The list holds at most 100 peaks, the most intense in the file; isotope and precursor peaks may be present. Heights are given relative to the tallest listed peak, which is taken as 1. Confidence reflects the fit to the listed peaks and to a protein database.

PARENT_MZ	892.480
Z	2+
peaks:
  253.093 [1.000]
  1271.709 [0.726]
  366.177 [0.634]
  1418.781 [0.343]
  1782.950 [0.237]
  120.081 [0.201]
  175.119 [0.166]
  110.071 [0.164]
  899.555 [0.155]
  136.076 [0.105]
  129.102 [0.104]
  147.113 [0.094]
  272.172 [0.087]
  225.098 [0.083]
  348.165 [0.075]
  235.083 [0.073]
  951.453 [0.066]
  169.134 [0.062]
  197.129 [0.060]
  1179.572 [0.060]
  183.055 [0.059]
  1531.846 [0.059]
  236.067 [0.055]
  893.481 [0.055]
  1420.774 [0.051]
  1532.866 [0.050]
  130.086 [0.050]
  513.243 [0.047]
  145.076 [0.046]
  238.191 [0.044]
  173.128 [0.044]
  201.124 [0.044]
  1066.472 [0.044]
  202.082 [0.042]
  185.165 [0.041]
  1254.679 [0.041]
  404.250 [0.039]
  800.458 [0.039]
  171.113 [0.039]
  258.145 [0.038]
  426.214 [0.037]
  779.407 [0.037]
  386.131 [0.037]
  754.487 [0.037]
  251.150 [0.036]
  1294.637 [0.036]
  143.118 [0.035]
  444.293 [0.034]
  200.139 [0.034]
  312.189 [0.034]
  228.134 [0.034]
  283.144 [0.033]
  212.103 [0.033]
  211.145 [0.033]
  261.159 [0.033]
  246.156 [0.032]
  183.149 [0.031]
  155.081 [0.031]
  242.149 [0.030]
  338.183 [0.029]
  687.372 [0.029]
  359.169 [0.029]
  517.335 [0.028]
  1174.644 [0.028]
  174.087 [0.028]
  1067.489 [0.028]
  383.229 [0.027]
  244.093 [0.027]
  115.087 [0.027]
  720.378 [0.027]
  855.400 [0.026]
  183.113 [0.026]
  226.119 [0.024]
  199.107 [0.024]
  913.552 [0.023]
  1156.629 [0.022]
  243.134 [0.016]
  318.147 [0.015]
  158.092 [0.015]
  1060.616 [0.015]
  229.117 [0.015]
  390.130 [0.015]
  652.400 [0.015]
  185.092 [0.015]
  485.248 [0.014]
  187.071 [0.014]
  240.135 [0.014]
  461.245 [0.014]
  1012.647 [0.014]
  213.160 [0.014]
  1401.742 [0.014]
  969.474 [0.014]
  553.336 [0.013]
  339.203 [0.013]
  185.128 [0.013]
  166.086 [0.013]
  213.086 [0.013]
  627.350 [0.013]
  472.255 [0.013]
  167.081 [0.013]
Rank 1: DHIFPNFLLNEVVAR
Reliability: secure, 99%
Matched intensity: 61%
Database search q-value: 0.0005
Observed mass: 1782.945 Da
Labelled peaks:
* 110.071 = imm H
* 120.081 = imm F
* 143.118 = internal-VA-CO
* 158.092 = y1-NH3
* 171.113 = internal-VA
* 175.119 = y1
* 200.139 = internal-LN-CO
* 201.124 = internal-EV-CO
* 212.103 = internal-PN
* 225.098 = a2
* 228.134 = internal-LN
* 229.117 = internal-EV
* 235.083 = b2-H2O
* 244.093 = internal-NE
* 246.156 = y2
* 251.150 = internal-HI
* 253.093 = b2
* 261.159 = internal-IF
* 338.183 = a3
* 348.165 = b3-H2O
* 359.169 = internal-FPN
* 366.177 = b3
* 444.293 = y4
* 472.255 = internal-IFPN
* 485.248 = a4
* 513.243 = b4
* 627.350 = y11-H2O 2+
* 687.372 = y6
* 800.458 = y7
* 913.552 = y8
* 1060.616 = y9
* 1254.679 = y11-NH3
* 1271.709 = y11
* 1401.742 = y12-NH3
* 1418.781 = y12

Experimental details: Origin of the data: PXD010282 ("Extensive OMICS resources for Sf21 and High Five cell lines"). Species in the dataset: Spodoptera frugiperda and Trichoplusia ni. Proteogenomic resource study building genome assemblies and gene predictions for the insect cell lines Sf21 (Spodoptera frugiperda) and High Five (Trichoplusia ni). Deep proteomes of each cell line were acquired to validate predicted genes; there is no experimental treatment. Sample conditions: strain: Sf21; material: cells; extract: tryptic peptides, high pH reversed-phase prefractionated; method: MaxQuant Andromeda peak list, HCD FTMS. Digestion of the proteins employed trypsin. Where isotope peaks gave a fragment's charge, it was converted to its singly charged m/z.